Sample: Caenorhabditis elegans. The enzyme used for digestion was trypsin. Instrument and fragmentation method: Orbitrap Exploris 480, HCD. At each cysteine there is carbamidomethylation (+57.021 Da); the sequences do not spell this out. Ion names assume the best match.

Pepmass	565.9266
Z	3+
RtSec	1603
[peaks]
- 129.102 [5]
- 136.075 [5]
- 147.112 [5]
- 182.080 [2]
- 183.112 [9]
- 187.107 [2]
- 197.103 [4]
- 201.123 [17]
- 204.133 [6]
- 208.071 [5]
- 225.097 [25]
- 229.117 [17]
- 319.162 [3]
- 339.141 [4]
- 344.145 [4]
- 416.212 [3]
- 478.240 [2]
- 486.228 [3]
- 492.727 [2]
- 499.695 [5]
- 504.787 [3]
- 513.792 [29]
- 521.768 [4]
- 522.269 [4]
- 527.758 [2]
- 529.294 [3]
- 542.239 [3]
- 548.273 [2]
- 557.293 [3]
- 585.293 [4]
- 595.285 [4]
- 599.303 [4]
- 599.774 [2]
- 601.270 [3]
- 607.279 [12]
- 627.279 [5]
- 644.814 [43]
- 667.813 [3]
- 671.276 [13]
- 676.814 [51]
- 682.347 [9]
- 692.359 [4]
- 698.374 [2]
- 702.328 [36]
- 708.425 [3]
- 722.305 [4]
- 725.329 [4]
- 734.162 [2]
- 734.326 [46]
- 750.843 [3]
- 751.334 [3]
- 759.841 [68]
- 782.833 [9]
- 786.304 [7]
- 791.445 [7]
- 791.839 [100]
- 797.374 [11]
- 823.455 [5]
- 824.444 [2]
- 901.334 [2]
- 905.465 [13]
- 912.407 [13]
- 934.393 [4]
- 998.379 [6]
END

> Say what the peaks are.
y13++ at 791.839, y13-CH4SO++ at 759.841, y11++ at 676.814, y12++ at 734.326, y11-CH4SO++ at 644.814, y12-CH4SO++ at 702.328, b2 at 229.117, a2 at 201.123, y5 at 671.276, y5-CH4SO at 607.279, y13-H2O++ at 782.833, y6 at 786.304, y8 at 998.379, y10++ at 627.279, y8++ at 499.695, imm Y at 136.075, y12-H2O++ at 725.329, y6-CH4SO at 722.305, b3 at 344.145, y4 at 542.239, internal-DDVR at 486.228, y11-H2O++ at 667.813, y4-CH4SO at 478.240, y7 at 901.334, b6 at 698.374, y1 at 182.080

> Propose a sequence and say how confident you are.
  IDDVRVPDDERM[+15.9949]GY - 99%